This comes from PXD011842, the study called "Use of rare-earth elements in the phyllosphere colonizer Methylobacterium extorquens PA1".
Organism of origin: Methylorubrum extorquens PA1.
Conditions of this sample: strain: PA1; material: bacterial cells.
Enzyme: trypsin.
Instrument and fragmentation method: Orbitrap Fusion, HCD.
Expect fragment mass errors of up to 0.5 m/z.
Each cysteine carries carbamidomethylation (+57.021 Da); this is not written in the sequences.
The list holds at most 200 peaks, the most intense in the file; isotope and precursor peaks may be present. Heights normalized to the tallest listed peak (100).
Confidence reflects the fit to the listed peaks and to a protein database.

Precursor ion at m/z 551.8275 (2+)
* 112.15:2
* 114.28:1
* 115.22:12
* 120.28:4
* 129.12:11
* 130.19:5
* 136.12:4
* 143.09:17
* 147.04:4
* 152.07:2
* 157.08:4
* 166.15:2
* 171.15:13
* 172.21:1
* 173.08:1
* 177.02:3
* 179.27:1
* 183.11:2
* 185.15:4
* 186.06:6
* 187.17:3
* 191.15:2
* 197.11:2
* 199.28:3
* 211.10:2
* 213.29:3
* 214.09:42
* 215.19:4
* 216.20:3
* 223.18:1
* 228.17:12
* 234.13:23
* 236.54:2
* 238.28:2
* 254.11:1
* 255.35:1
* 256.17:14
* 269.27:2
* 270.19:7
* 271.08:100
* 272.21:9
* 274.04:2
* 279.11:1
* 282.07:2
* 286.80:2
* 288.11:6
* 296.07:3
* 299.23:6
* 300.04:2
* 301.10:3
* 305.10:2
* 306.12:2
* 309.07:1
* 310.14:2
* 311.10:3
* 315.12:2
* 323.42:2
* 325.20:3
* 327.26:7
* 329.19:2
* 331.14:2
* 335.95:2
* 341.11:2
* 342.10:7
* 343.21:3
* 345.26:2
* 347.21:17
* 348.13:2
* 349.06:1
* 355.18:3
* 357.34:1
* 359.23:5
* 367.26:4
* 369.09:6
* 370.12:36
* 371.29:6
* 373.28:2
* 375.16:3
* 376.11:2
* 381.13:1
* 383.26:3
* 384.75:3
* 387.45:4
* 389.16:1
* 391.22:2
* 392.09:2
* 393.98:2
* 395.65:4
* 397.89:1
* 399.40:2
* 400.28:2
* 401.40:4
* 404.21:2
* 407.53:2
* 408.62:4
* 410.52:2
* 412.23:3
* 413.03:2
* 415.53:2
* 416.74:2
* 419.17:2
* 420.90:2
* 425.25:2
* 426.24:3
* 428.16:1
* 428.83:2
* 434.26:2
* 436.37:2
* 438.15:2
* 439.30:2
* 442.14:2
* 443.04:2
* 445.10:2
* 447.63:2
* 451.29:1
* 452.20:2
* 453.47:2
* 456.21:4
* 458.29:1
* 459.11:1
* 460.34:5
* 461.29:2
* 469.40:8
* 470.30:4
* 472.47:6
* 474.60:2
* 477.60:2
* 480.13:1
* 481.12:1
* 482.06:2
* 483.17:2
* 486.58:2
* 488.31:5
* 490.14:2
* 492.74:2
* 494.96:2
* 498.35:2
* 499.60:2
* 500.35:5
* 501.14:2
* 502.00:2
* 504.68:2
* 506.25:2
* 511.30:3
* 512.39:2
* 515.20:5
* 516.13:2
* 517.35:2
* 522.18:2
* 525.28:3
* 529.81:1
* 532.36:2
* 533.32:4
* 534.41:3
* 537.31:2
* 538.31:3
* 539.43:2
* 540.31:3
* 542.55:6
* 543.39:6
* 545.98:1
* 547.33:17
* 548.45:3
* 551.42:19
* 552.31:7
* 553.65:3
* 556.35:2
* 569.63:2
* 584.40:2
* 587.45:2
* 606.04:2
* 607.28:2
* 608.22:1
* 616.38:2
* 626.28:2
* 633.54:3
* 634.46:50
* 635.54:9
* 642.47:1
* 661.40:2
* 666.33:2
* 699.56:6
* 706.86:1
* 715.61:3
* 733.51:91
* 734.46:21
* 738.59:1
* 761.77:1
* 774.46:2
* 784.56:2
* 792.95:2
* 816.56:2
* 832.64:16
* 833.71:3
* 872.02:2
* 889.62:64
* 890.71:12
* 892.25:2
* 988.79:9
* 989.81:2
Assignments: 115.22 -> b1, 129.12 -> y1-18, 214.09 -> b2, 234.13 -> y2, 271.08 -> b3, 347.21 -> y3, 370.12 -> b4, 371.29 -> b4+i, 460.34 -> y4, 461.29 -> y4+i, 469.40 -> b5, 538.31 -> b6-18, 547.33 -> y5, 548.45 -> y5+i, 556.35 -> b6, 634.46 -> y6, 635.54 -> y6+i, 733.51 -> y7, 734.46 -> y7+i, 832.64 -> y8, 833.71 -> y8+i, 889.62 -> y9, 890.71 -> y9+i, 988.79 -> y10, 989.81 -> y10+i
Possible identities:
* [Carbamyl]-AVGVVSSLISK (fairly confident)
Formula: C48H87N13O16; Theoretical neutral mass: 1101.6394 Da; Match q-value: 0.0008; Neutral mass: 1101.640 Da